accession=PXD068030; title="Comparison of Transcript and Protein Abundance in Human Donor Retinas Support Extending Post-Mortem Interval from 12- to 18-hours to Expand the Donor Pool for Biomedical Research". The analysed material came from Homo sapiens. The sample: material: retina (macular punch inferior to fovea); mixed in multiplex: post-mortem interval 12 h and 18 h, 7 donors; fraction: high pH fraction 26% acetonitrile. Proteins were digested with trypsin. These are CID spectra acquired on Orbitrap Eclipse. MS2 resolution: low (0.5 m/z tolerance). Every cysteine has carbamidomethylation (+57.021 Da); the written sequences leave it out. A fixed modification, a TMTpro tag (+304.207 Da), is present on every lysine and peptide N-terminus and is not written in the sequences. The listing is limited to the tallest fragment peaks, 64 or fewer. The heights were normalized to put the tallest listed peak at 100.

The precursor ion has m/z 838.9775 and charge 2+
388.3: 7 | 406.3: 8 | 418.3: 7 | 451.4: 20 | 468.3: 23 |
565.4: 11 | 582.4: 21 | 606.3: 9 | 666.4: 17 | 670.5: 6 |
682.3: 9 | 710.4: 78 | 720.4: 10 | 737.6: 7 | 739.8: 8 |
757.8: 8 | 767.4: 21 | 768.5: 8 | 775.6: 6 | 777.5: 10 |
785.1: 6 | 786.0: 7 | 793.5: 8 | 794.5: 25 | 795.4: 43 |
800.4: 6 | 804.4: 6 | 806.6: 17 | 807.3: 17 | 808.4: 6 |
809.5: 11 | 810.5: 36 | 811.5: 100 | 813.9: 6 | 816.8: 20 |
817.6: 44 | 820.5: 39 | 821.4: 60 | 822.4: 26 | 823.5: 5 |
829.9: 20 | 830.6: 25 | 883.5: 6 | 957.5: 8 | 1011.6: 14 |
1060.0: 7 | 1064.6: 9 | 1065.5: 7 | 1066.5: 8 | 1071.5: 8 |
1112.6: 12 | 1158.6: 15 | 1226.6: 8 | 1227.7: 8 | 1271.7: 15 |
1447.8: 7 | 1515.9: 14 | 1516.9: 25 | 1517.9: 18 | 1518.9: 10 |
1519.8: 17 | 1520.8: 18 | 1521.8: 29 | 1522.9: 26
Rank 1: TLSNYQTNK
Match confidence: 0.99
Mods: only the fixed ones
Elemental formula: C61[13C]14H123N15[15N]4O23
Precursor mass error: +0.8 ppm
Intensity explained: 20%
Bond coverage: 8 of 8
Source protein: Cystatin-B (CSTB, P04080)
Precursor neutral mass: 1675.940 Da
Peptide ends: one end was not made by the enzyme
Fragment assignments:
m/z 406.3: b1
m/z 451.4: y1
m/z 565.4: y2
m/z 606.3: b3
m/z 666.4: y3
m/z 720.4: b4
m/z 777.5: y4-NH3
m/z 794.5: y4
m/z 829.9: p-H2O²⁺
m/z 883.5: b5
m/z 957.5: y5
m/z 1011.6: b6
m/z 1071.5: y6
m/z 1112.6: b7
m/z 1158.6: y7
m/z 1226.6: b8
m/z 1227.7: b8 13C
m/z 1271.7: y8